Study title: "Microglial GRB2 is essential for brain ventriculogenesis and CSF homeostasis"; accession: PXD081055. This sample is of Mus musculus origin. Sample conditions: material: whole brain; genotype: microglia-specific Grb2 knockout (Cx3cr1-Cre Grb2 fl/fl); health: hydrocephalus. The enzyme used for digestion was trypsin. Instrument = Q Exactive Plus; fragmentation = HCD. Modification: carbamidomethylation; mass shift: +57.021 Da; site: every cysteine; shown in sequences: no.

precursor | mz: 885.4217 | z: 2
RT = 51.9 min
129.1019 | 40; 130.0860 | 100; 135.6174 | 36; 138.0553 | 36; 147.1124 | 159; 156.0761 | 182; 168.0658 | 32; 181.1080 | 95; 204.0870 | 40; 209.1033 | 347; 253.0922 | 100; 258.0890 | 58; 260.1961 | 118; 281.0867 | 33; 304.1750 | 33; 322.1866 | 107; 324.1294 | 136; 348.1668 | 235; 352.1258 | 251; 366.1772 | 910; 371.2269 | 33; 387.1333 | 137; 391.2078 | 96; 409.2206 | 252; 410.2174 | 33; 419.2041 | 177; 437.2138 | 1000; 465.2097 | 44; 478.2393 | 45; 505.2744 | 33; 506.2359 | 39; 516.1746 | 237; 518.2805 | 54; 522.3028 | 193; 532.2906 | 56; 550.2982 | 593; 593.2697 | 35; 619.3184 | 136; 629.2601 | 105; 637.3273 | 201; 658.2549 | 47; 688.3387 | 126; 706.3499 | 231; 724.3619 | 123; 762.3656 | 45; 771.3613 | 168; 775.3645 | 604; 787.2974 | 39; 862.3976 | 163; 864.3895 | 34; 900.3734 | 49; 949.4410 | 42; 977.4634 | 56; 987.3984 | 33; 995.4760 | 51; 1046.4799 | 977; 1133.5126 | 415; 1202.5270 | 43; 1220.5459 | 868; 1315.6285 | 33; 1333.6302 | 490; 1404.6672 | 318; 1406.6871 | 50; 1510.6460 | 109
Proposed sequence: LDHALSSPSSPCEEIK (99%)
Modifications: only the fixed ones
Chemical formula: C74H120N20O28S
Theoretical neutral mass: 1768.8302 Da
Explained intensity: 88%
Bonds covered: 11 of 15
Species: Mus musculus
Order not fixed by the main ion series: L1-D2, P8-S9, P11-C12
Peak labels:
  437.21 b(4)
  1046.48 y(9)
  366.18 b(3)
  1220.55 y(11)
  775.36 y(6)
  550.30 b(5)
  1333.63 y(12)
  1133.51 y(10)
  209.10 internal HA
  1404.67 y(13)
  409.22 a(4)
  516.17 internal PCEE
  348.17 b(3)-H2O
  706.35 b(7)-H2O
  637.33 b(6)
  522.30 a(5)
  419.20 b(4)-H2O
  771.36 y(14)++
  862.40 y(7)
  147.11 y(1)
  387.13 internal PCE
  324.13 internal DHA
  619.32 b(6)-H2O
  724.36 b(7)
  260.20 y(2)
  1510.65 b(14)
  322.19 internal HAL
  629.26 internal PCEEI
  130.09 y(1)-NH3
  253.09 internal DH
  181.11 internal HA-CO
  258.09 internal PC
  977.46 b(10)-H2O
  532.29 b(5)-H2O
  518.28 y(4)
  995.48 b(10)
  762.37 y(14)-H2O++
  1202.53 y(11)-H2O
  129.10 y(1)-H2O
  371.23 y(3)-H2O
  1315.63 y(12)-H2O